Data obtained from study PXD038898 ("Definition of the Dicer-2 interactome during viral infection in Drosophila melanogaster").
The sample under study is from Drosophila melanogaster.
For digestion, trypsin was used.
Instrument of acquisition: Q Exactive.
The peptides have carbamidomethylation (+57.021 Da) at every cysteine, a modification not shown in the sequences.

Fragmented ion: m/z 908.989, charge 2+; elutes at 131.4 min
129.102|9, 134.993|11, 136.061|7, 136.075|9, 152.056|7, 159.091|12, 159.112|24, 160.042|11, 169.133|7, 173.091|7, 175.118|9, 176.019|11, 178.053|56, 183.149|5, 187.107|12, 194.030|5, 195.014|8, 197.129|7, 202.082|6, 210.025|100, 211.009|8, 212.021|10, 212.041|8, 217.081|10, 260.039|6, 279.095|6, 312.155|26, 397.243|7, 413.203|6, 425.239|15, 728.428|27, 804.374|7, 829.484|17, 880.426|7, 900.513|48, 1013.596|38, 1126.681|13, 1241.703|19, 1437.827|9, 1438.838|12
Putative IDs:
#1 YDTPVDIIATPTEIIR (confidence 99%)
PTMs: none
Molecular formula: C82H133N19O27
Share of listed intensity explained: 42%
Protein match: LD30155p (lost, Q9VN21)
Protein positions: 222-237
Measured neutral mass: 1815.963 Da
Fragment annotation:
136.075,imm(Y)
175.118,y1
279.095,b2
312.155,int PVD
413.203,int DTPV
425.239,int PVDI
728.428,y6
804.374,b7
829.484,y7
900.513,y8
1013.596,y9
1126.681,y10
1241.703,y11
1437.827,y13
1438.838,y13 isotope